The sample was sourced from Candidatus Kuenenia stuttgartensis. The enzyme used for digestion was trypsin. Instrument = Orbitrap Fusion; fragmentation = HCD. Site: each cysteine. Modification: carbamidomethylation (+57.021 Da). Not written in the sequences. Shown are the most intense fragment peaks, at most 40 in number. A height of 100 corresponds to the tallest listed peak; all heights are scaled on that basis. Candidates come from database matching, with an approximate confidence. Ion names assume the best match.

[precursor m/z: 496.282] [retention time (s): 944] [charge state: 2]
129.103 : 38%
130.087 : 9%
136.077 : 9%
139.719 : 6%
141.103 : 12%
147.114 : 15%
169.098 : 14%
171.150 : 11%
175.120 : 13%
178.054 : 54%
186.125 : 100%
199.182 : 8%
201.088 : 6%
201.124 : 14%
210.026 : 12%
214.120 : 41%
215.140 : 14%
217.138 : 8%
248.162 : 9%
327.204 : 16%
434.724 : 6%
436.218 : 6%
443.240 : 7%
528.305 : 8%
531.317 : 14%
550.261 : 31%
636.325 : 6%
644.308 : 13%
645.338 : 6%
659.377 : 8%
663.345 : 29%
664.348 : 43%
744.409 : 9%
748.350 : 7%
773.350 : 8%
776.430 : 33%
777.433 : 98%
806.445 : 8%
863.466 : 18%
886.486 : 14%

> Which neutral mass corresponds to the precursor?
Taking the proton mass 1.00728 off the m/z and then multiplying by 2 gives 990.549 Da.

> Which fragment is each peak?
y1-H2O+ 129.10
y1-NH3+ 130.09
y1+ 147.11
b2-NH3+ 169.10
b2+ 186.13
y2+ 248.16
b5-H2O+ 443.24
y5+ 531.32
b7+ 645.34
y7+ 659.38
b8+ 744.41
y8+ 806.45
y9+ 863.47

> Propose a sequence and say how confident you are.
{"KGFGAPSVTK": "confident, 99%"}